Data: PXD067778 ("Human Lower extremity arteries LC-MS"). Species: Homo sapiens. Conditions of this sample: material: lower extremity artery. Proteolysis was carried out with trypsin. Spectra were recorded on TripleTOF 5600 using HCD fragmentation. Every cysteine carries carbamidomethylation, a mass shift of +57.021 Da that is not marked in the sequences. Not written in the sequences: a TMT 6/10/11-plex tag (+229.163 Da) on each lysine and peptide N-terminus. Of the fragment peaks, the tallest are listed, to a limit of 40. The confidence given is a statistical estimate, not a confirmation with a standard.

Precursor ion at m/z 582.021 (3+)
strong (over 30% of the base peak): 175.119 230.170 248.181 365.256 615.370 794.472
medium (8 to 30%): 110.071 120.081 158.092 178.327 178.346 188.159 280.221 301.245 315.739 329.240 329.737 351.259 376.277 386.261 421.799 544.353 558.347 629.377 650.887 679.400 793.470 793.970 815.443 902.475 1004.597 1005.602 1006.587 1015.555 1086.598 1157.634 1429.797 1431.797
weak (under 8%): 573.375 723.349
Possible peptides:
1) KAAISGENAGLVR [99%]
Chemical formula: C70[13C]8H136N20[15N]2O22
Monoisotopic mass: 1743.0409 Da
Intensity explained: 49%
Source protein: Inter-alpha-trypsin inhibitor heavy chain H1 (ITIH1, P19827)
Order not fixed by the main ion series: G6-E7, L11-V12
Fragment matches: y1-NH3 at 158.09, y1 at 175.12, cleaved tag at 230.17, b2++ at 329.74, b3++ at 365.26, b4++ at 421.80, b7++ at 558.35, b8++ at 615.37, y6 at 629.38, b9++ at 650.89, b10++ at 679.40, y8 at 815.44, y9 at 902.48, y10 at 1015.56, y11 at 1086.60, y12 at 1157.63